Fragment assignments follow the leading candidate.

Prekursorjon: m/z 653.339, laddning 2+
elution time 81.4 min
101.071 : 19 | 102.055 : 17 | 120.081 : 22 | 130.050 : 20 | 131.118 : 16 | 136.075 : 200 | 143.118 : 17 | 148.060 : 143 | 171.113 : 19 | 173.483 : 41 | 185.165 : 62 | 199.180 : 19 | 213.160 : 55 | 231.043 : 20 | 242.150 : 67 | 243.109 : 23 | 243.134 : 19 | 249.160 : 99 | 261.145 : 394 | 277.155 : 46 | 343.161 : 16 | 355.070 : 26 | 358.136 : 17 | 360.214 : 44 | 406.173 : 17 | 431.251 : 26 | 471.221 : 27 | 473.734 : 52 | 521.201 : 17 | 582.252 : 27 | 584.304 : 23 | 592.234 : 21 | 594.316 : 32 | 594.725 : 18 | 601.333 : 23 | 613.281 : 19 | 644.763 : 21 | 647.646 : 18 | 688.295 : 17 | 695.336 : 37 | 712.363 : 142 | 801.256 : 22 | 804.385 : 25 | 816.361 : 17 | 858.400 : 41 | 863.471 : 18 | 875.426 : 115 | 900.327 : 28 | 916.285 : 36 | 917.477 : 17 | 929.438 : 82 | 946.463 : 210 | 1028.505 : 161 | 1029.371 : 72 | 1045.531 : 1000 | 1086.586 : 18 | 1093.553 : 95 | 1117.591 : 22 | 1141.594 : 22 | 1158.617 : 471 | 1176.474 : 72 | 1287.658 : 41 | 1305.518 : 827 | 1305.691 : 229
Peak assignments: 148.060 = y1 +E, 261.145 = y2 +L, 360.214 = y3 +V, 431.251 = y4 +A, 594.316 = y5 +Y, 242.150 = b2 +LQ, 584.304 = b5 +LDN, 712.363 = b6 +Q, 875.426 = b7 +Y, 946.463 = b8 +A, 1045.531 = b9 +V, 1158.617 = b10 +L, 130.050 = y1-H2O, 243.134 = y2-H2O, 695.336 = b6-NH3, 858.400 = b7-NH3, 929.438 = b8-NH3, 1028.505 = b9-NH3, 1141.594 = b10-NH3, 143.118 = AV-CO internal, 171.113 = AV internal, 185.165 = VL-CO internal, 213.160 = VL internal, 243.109 = NQ internal, 343.161 = LDN internal, 358.136 = DNQ internal, 406.173 = NQY internal, 471.221 = QLDN internal, 521.201 = DNQY internal, 101.071 = immonium Q, 102.055 = immonium E, 136.075 = immonium Y
Leading candidate: LQLDNQYAVLE
P(correct): 99%
Competing matches: none found
Formula: C58H92N14O20; Calculated monoisotopic mass: 1304.6612 Da; Matched intensity: 63%; Backbone bonds with an ion: 7 of 10; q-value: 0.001; Protein's organism: Homo sapiens; Observed mass: 1304.663 Da; Residues the ladder does not order: L1-Q2, L3-N5

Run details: Sample origin: Homo sapiens. The sample: run type: fraction series; strain: SK-N-MC expressing HLA-A*02:01; material: cells; health: Ewing sarcoma; treatment: untreated; extract: HLA class I peptides (bb7.2 immunoprecipitation); fraction: 2. The experiment did not involve protease digestion of the sample. Run on Orbitrap Fusion.